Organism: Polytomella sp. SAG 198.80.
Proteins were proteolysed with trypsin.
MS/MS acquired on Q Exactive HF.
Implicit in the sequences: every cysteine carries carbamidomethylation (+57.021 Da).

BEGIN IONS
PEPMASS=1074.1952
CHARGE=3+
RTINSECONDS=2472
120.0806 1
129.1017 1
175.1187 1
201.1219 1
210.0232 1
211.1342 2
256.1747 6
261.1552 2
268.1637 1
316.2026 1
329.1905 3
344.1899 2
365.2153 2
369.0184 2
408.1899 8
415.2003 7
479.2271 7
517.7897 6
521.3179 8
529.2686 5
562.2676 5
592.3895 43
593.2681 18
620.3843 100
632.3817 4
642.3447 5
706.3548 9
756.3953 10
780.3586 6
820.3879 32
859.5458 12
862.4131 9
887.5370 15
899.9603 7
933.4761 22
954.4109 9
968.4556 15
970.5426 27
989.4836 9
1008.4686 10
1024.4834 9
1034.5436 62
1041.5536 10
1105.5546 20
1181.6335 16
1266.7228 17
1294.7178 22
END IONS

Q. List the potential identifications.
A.
- RVPPAVPGIM[Oxidation]FLSGGQSEM[Oxidation]EATLNLNSMNK (prob. 99%)

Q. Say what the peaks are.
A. 620.3843 is b6, 1034.5436 is y9, 592.3895 is a6, 820.3879 is y7, 1294.7178 is b12, 933.4761 is y8, 1105.5546 is y10, 593.2681 is y5, 1266.7228 is a12, 1181.6335 is b11, 887.5370 is b9, 859.5458 is a9, 706.3548 is y6, 521.3179 is b5, 408.1899 is IM[Oxidation]F internal, 479.2271 is y4, 415.2003 is PGIM[Oxidation] internal, 256.1747 is b2, 517.7897 is b10^2, 562.2676 is PGIM[Oxidation]F internal, 261.1552 is y2, 365.2153 is VPPA internal, 268.1637 is PAV internal, 201.1219 is LS internal, 129.1017 is y1-18, 120.0806 is b2-17^2

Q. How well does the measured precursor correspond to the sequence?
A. From the calculated m/z, 1074.1982, an error of -2.8 ppm follows.